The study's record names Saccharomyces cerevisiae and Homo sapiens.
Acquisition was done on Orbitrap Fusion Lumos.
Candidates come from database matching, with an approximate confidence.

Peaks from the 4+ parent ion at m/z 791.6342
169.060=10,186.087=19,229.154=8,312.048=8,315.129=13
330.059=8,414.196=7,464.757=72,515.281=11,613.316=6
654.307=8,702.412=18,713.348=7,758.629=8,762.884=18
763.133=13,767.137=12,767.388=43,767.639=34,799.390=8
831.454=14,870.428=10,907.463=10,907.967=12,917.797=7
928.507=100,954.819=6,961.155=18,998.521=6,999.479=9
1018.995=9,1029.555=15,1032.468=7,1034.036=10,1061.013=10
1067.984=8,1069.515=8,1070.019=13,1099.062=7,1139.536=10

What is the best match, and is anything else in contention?
1. GQEVKEQAEAS(ph)IDNLKNEATPEAEQVKK (99%)

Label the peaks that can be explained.
169.060: b2-NH3 | 186.087: b2 | 315.129: b3 | 414.196: b4 | 464.757: y8++ | 515.281: y9++ | 654.307: b6-NH3 | 702.412: y6 | 767.137: precursor-H3PO4++++ | 799.390: b7 | 831.454: y7 | 870.428: b8 | 907.463: y16++ | 907.967: y16++ iso1 | 928.507: y8 | 998.521: y18-H3PO4++ | 999.479: b9 | 1018.995: b19-H3PO4++ | 1029.555: y9 | 1032.468: b18++ | 1034.036: y19-H3PO4++ | 1067.984: b19++ | 1069.515: b20-H3PO4++ | 1070.019: b20-H3PO4++ iso1 | 1139.536: b11-H3PO4